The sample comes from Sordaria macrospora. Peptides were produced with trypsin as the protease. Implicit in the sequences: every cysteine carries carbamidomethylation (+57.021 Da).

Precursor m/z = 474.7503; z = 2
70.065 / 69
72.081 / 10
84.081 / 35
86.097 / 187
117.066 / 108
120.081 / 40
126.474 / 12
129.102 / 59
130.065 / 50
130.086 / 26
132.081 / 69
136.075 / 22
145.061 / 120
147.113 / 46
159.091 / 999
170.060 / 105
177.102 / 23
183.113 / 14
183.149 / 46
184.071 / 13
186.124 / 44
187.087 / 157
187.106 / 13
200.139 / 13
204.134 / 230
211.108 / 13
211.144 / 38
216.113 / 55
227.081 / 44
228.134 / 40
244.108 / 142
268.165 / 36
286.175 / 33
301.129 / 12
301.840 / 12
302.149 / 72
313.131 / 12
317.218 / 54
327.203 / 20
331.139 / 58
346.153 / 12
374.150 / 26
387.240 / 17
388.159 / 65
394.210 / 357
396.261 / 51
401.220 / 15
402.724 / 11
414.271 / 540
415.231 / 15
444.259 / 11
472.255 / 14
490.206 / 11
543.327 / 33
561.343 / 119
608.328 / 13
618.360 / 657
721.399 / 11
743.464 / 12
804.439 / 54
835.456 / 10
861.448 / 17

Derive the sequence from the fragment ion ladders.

Precursor: m/z 474.7503; charge: 2+; neutral mass: 947.486 Da.

y fragments, read from the C-terminus, starting with one water and one proton (19.018):
y1 147.113: +128.095 = K
y2 204.134: +57.021 = G
y3 317.218: +113.084 = L/I
y4 414.271: +97.053 = P
y5 561.343: +147.072 = F
y6 618.360: +57.017 = G
y7 804.439: +186.079 = W
Subtracting the last y ion from MH+: 144.05 = a mass that would fit G + S

b series | from N-terminus | start H+ (1.007):
b2 145.061: +144.054 = a mass that would fit G + S
b3 331.139: +186.078 = W
b4 388.159: +57.020 = G

These singly charged ions give only part of the sequence: [144.054]WGFPLGK. Each L may be isoleucine.

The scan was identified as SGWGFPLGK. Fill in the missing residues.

144.054 = SG (calculated 144.053)
Whole peptide: calculated 947.487 Da, measured 947.486.

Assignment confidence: confident
Fragment annotation: 147.113 [y1]; 204.134 [y2]; 317.218 [y3]; 414.271 [y4]; 561.343 [y5]; 618.360 [y6]; 804.439 [y7]; 402.724 [y7^2]; 145.061 [b2]; 331.139 [b3]; 388.159 [b4]; 129.102 [y1-H2O]; 130.086 [y1-NH3]; 186.124 [y2-H2O]; 187.106 [y2-NH3]; 396.261 [y4-H2O]; 394.210 [y7-NH3^2]; 313.131 [b3-H2O]; 117.066 [a2]; 183.149 [internal PL-CO]; 211.144 [internal PL]; 216.113 [internal GW-CO]; 244.108 [internal GW]; 268.165 [internal PLG]; 301.129 [internal GWG]; 302.149 [internal GFP]; 415.231 [internal GFPL]; 70.065 [immonium P]; 84.081 [immonium K-NH3]; 86.097 [immonium L/I]; 120.081 [immonium F]; 159.091 [immonium W]